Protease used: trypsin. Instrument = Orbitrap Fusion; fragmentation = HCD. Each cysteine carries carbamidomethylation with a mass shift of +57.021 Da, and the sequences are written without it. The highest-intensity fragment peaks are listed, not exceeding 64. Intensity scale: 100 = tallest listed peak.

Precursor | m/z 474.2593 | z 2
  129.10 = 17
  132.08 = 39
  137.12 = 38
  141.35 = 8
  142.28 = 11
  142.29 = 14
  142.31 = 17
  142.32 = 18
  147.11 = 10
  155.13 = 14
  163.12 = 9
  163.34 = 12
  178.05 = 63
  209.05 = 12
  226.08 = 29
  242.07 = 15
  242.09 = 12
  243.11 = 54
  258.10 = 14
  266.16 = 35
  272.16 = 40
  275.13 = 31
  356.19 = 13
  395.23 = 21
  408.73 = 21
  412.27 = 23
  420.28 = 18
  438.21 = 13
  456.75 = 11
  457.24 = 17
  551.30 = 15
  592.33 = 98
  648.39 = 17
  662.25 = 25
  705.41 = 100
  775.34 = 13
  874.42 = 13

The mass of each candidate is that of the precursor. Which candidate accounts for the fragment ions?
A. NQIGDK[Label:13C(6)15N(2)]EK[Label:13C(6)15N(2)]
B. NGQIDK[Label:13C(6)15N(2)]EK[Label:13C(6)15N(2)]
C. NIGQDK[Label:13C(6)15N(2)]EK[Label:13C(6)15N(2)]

The answer is A.

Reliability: 0.98
Matched peaks: 137.12 [y1-18] | 155.13 [y1] | 226.08 [b2-17] | 243.11 [b2] | 266.16 [y2-18] | 356.19 [b3] | 408.73 [y7-17(2+)] | 420.28 [y3] | 438.21 [int. GDK[Label:13C(6)15N(2)]E] | 592.33 [y5] | 705.41 [y6]